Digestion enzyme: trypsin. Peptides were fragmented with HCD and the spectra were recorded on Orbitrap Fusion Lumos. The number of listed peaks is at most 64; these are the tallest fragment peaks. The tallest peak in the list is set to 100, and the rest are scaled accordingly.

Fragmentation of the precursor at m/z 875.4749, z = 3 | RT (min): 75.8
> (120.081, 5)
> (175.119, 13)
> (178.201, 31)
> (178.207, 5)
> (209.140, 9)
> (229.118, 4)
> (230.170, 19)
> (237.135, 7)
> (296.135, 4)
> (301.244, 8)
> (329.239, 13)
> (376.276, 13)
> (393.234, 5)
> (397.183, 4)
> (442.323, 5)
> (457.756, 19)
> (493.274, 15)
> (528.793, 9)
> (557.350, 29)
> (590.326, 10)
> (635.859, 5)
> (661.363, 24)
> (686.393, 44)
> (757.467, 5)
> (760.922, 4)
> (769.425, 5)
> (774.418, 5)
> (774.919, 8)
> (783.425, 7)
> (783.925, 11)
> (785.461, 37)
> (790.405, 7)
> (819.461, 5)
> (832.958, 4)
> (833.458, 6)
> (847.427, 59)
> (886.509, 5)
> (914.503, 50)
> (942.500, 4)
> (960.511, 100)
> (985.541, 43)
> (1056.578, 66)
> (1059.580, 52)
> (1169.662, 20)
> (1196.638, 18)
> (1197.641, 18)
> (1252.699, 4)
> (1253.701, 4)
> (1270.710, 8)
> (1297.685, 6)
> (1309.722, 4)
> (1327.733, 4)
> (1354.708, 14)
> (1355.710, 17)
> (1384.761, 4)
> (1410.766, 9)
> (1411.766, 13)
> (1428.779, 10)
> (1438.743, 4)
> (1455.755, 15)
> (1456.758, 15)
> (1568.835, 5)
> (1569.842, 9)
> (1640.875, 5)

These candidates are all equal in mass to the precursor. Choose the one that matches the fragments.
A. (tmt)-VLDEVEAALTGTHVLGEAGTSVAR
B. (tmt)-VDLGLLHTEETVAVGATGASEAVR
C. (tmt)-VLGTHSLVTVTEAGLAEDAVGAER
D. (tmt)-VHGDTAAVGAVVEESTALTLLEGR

Selected: A, (tmt)-VLDEVEAALTGTHVLGEAGTSVAR. Count of matched b and y ions: 26 for A, 4 for B, 3 for C and 2 for D.

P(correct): 0.99
Annotated peaks: 175.119 is y1, 209.140 is internal HV-28, 229.118 is internal LD, 230.170 is intact tag, 237.135 is internal HV, 296.135 is internal GTH, 301.244 is a1, 329.239 is b1, 397.183 is internal TGTH, 442.323 is b2, 557.350 is b3, 590.326 is y6, 661.363 is y7, 686.393 is b4, 757.467 is a5, 774.418 is b13-18^2, 774.919 is b13-18^2+i, 783.425 is b13^2, 783.925 is b13^2+i, 785.461 is b5, 790.405 is y8, 832.958 is b14^2, 833.458 is b14^2+i, 847.427 is y9, 886.509 is a6, 914.503 is b6, 942.500 is y10-18, 960.511 is y10, 985.541 is b7, 1056.578 is b8, 1059.580 is y11, 1169.662 is b9, 1196.638 is y12, 1197.641 is y12+i, 1252.699 is b10-18, 1253.701 is b10-18+i, 1270.710 is b10, 1297.685 is y13, 1309.722 is b11-18, 1327.733 is b11, 1354.708 is y14, 1355.710 is y14+i, 1410.766 is b12-18, 1411.766 is b12-18+i, 1428.779 is b12, 1455.755 is y15, 1456.758 is y15+i, 1568.835 is y16